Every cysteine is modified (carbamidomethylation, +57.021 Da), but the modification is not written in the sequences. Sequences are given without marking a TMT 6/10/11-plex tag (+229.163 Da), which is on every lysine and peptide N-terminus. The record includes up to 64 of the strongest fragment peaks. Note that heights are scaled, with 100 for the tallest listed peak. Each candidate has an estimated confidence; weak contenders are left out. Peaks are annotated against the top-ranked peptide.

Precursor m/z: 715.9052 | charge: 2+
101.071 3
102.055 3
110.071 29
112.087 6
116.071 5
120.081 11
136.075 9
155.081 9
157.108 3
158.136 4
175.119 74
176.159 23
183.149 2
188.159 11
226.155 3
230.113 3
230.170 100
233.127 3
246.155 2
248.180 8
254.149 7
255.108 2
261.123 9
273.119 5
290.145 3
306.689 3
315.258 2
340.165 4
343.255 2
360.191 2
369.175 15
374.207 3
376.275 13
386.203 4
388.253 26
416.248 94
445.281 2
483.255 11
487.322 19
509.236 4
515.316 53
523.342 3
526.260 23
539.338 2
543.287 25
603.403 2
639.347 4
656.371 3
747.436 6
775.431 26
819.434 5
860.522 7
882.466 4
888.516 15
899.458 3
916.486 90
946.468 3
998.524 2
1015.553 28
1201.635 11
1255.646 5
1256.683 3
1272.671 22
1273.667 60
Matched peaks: 175.119 = y(1) +R, 290.145 = y(2) +D, 543.287 = y(5) +PGV, 656.371 = y(6) +I, 819.434 = y(7) +Y, 916.486 = y(8) +P, 1015.553 = y(9) +V, 416.248 = b(1) +W, 515.316 = b(2) +V, 775.431 = b(4) +PY, 888.516 = b(5) +I, 1256.683 = b(9), 157.108 = y(1)-H2O, 273.119 = y(2)-NH3, 526.260 = y(5)-NH3, 639.347 = y(6)-NH3, 899.458 = y(8)-NH3, 998.524 = y(9)-NH3, 388.253 = a(1), 487.322 = a(2), 747.436 = a(4), 860.522 = a(5), 155.081 = internal-PG, 233.127 = internal-PY-CO, 254.149 = internal-PGV, 261.123 = internal-PY, 360.191 = internal-VPY, 369.175 = internal-PGVD, 374.207 = internal-PYI, 112.087 = imm. R-NH3, 136.075 = imm. Y, 230.170 = cleaved tag
Possible sequences:
#1 WVPYIPGVDR: secure
Error: +2.6 ppm; Organism: Nematostella vectensis

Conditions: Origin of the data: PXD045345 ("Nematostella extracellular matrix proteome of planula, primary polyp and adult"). The sample under study is from Nematostella vectensis. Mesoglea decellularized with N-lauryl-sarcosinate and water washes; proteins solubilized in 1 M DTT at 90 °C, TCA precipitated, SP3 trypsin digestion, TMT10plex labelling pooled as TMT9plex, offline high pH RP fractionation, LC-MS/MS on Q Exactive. Enzyme used for proteolysis: trypsin. Acquired on Q Exactive.